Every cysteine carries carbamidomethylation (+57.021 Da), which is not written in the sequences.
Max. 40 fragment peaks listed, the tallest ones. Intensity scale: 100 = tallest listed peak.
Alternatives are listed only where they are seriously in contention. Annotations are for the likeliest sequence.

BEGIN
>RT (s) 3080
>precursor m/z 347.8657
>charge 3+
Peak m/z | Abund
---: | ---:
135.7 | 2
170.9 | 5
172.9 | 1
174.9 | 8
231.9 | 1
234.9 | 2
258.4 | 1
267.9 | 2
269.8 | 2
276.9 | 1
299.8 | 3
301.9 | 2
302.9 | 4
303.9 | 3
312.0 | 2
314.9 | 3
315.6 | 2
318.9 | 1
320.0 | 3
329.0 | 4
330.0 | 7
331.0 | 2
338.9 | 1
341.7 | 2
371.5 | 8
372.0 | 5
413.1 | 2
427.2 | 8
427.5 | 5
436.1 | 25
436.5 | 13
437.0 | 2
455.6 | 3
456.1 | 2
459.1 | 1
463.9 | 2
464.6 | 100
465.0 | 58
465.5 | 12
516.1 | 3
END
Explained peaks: 174.9 -> y1, 516.1 -> y4, 314.9 -> y5^2, 371.5 -> y6^2, 436.1 -> y7^2, 464.6 -> y8^2, 170.9 -> b2, 413.1 -> b4
Match: LGELLGHFR, 0.99
PTMs: none; Monoisotopic mass: 1040.5767 Da; Matched intensity: 49%; Cleavages seen: 6 of 8; Neutral mass: 1040.575 Da

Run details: The sample comes from Rhizobium cf. leguminosarum. Sample details: material: whole cell lysate; treatment: sulfoquinovose. Protease for the digest: trypsin. Recorded with CID fragmentation (instrument: LTQ Orbitrap Elite). Fragment masses are of low resolution, good to about 0.5 m/z.